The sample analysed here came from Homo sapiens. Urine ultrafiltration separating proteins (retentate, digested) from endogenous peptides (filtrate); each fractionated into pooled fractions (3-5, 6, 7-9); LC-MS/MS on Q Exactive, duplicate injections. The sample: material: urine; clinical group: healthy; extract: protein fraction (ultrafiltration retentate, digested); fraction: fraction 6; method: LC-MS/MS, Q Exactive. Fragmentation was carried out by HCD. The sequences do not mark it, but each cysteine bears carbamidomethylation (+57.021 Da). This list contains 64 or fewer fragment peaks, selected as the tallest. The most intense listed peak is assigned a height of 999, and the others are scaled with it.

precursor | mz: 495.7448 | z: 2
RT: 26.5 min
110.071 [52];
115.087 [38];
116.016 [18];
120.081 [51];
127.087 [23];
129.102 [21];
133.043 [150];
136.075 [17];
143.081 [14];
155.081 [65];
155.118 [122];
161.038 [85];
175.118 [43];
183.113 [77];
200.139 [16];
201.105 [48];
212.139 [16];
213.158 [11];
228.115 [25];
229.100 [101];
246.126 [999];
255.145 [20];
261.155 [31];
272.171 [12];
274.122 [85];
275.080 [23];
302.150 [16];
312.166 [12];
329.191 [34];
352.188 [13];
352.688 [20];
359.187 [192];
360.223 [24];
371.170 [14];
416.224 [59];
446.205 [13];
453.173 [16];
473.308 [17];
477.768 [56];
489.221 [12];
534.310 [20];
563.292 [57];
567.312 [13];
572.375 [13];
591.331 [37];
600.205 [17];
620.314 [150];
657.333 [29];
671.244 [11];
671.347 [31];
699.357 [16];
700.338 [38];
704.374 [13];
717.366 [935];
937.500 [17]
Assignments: 120.081 imm(F), 127.087 internal PG-CO, 133.043 a1+, 155.081 internal PG, 175.118 y1+, 246.126 a2+, 255.145 y2-NH3+, 272.171 y2+, 274.122 b2+, 302.150 y6-NH3++, 312.166 y3-NH3+, 329.191 y3+, 359.187 y7++, 371.170 b3+, 416.224 y4+, 446.205 internal PGFSG, 563.292 y5+, 620.314 y6+, 699.357 y7-H2O+, 700.338 y7-NH3+, 717.366 y7+
Best match: CLPGFSGPR, very high
Mods: only the fixed ones | Molecular formula: C43H67N13O12S | Calculated mass: 989.4753 Da | Mass error: -0.2 ppm | Backbone bonds with an ion: 7 of 8 | Protein's organism: Homo sapiens | Measured neutral mass: 989.475 Da